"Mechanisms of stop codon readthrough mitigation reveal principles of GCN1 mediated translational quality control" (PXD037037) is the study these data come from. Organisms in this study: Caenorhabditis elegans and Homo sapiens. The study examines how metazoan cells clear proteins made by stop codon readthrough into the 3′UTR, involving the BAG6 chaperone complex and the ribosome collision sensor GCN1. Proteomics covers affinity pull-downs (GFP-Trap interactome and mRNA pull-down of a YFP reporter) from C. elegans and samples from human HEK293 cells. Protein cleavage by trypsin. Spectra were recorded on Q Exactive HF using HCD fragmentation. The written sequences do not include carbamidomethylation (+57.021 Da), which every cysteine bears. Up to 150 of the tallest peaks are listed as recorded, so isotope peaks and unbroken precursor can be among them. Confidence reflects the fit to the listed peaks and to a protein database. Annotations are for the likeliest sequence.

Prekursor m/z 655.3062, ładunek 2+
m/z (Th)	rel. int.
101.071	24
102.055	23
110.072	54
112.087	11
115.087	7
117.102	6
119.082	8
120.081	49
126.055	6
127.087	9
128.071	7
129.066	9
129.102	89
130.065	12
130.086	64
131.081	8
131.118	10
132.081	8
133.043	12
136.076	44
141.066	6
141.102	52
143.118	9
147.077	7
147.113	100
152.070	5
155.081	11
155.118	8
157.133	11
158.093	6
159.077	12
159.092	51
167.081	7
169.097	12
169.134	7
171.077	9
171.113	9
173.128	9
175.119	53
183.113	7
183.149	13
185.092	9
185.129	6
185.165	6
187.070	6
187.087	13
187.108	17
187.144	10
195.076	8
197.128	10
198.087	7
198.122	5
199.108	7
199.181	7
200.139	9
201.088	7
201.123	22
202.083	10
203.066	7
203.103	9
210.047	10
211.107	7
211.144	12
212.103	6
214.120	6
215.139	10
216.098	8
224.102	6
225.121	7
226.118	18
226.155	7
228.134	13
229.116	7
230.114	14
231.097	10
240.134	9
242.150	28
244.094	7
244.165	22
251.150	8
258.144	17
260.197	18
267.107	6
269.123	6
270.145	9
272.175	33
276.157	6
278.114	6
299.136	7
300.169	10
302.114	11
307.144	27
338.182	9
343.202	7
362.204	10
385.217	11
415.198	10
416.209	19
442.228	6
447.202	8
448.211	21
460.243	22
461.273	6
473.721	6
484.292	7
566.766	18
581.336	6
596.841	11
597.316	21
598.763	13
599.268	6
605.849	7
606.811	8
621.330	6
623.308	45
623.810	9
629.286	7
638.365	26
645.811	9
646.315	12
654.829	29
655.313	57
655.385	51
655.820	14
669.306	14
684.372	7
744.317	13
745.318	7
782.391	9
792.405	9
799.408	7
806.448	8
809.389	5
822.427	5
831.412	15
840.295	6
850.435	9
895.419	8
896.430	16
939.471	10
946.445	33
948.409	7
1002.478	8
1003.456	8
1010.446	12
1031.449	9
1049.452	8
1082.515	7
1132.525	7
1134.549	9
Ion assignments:
147.11: y1
307.14: y2
895.42: y7
448.21: y7²⁺
1010.45: y8
598.76: y9²⁺
300.17: b2
415.20: b3
684.37: b5
799.41: b6
1003.46: b8
129.10: y1-H2O
130.09: y1-NH3
447.20: y4-CH4SO
831.41: y7-CH4SO
416.21: y7-CH4SO²⁺
946.45: y8-CH4SO
1132.53: y9-CH4SO
566.77: y9-CH4SO²⁺
782.39: b6-NH3
939.47: b8-CH4SO
272.18: a2
623.31: parent-CH4SO²⁺
385.22: internal-DIR
112.09: imm. R-NH3
133.04: imm. C(cam)
159.09: imm. W
599.27: y9²⁺ M+1
623.81: parent-CH4SO²⁺ M+1
Peptide matches:
1. LWDIRDGM[+15.9949]CK	99%
Bonds covered: 7 of 9; Taxon: Caenorhabditis elegans; Precursor neutral mass: 1308.598 Da; Order taken from the database: I4-R5, G7-M8